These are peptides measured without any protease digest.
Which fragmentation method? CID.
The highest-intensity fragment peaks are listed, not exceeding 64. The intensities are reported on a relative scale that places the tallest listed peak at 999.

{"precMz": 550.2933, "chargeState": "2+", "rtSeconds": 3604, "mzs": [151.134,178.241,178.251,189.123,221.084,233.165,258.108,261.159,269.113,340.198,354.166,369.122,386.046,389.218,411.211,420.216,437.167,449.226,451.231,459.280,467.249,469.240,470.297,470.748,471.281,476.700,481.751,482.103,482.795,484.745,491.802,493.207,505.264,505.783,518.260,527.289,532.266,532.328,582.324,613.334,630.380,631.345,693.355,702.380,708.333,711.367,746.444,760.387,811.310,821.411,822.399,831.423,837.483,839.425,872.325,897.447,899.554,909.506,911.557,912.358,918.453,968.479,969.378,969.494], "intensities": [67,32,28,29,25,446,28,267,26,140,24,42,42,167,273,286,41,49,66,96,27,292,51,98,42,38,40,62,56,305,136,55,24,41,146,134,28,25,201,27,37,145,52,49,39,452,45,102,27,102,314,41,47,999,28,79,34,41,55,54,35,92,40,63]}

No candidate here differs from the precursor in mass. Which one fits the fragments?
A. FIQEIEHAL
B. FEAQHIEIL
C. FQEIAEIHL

The answer is FIQEIEHAL, option A. The counts of b and y ions that match are 15 for A, 2 for B and 5 for C.

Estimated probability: 99%
Marked peaks:
233.17 a2
258.11 int(QE)
261.16 b2
340.20 y3
389.22 b3
411.21 y7-H2O++
420.22 y7++
449.23 b7++
451.23 y4-H2O
469.24 y4
484.75 b8++
518.26 b4
582.32 y5
613.33 b5-H2O
631.35 b5
693.36 y6-H2O
711.37 y6
760.39 b6
821.41 y7-H2O
822.40 y7-NH3
839.43 y7
897.45 b7
968.48 b8